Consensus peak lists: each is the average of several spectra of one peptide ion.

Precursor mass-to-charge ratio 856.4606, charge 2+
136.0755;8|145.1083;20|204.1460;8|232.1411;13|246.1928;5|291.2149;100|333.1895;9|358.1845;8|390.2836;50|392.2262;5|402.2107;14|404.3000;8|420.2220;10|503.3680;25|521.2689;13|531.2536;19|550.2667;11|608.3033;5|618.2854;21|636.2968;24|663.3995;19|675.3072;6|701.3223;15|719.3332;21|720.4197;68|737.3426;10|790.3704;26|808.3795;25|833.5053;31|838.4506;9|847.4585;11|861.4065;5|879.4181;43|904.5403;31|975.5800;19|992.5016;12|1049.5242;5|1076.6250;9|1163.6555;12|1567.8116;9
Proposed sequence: (itraq4)-STSESTAALGC(cam)LVK(itraq4)
Probability: 99%
Modifications: an iTRAQ 4-plex tag on the N-terminus, carbamidomethylation on C11 and an iTRAQ 4-plex tag on K14; Matched intensity: 88%; Order taken from the database: none
Annotation: y1 (291.2149), y2 (390.2836), y3 (503.3680), y4 (663.3995), y5 (720.4197), y6 (833.5053), y7 (904.5403), y8 (975.5800), y9 (1076.6250), y10 (1163.6555), b1 (232.1411), b2 (333.1895), b3 (420.2220), b5 (636.2968), b6 (737.3426), b7 (808.3795), b8 (879.4181), b9 (992.5016), b10 (1049.5242), b3-H2O (402.2107), b4-H2O (531.2536), b5-H2O (618.2854), b6-H2O (719.3332), b7-H2O (790.3704), b8-H2O (861.4065), a1 (204.1460), a3 (392.2262), a5 (608.3033), p-H2O 2+ (847.4585), tag ion (145.1083)

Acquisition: Taxonomy: Plasmodium falciparum. The peptide ions were fragmented by HCD.